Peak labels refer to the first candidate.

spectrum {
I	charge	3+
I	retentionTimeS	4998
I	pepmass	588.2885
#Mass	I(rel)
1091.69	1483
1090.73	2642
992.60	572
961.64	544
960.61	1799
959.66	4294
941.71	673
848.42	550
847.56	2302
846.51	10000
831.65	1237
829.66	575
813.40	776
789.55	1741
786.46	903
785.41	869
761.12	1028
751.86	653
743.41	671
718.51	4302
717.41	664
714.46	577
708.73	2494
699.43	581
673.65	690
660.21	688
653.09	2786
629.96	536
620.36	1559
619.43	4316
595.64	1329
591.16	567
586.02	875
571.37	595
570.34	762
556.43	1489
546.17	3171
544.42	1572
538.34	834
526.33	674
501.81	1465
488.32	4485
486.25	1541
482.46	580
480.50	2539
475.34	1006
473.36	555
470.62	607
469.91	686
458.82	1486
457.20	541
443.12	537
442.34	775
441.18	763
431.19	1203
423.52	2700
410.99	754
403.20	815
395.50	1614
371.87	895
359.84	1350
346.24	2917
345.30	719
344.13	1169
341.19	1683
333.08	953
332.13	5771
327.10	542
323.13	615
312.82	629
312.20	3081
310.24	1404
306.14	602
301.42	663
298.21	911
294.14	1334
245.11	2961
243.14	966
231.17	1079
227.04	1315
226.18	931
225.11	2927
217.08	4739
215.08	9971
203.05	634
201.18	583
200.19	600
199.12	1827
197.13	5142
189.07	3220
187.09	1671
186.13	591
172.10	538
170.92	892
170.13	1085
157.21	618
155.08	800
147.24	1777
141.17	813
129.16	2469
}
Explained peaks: 147.24 -> y(1) | 243.14 -> b(2) | 310.24 -> y(5) 2+ | 312.20 -> b(3)-H2O | 341.19 -> y(3) | 359.84 -> y(6) 2+ | 395.50 -> y(7) 2+ | 480.50 -> y(9) 2+ | 488.32 -> y(4) | 546.17 -> y(10) 2+ | 556.43 -> b(5)-H2O | 595.64 -> y(11) 2+ | 619.43 -> y(5) | 620.36 -> y(5) isotope | 653.09 -> y(12) 2+ | 717.41 -> y(13) 2+ | 718.51 -> y(6) | 761.12 -> y(14) 2+ | 786.46 -> b(7)-H2O | 789.55 -> y(7) | 846.51 -> y(8) | 847.56 -> y(8) isotope | 959.66 -> y(9) | 960.61 -> y(9) isotope | 1090.73 -> y(10) | 1091.69 -> y(10) isotope
Likeliest peptide: ELSEDVMLGAVMFGHK (prob. 0.99)
Modifications: none
Monoisotopic mass: 1761.8430 Da
Share of listed intensity explained: 40%
Bonds covered: 13 of 15
Taxon: Methylorubrum extorquens
Measured neutral mass: 1761.844 Da
Order not shown by the fragments: E1-L2, G14-H15

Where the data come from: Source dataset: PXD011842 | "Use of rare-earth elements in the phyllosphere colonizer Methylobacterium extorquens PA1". The sample is from Methylorubrum extorquens PA1. Sample details: strain: PA1; material: bacterial cells. The protease used was trypsin. Acquisition: HCD on Orbitrap Fusion. Fragment tolerance: 0.5 m/z.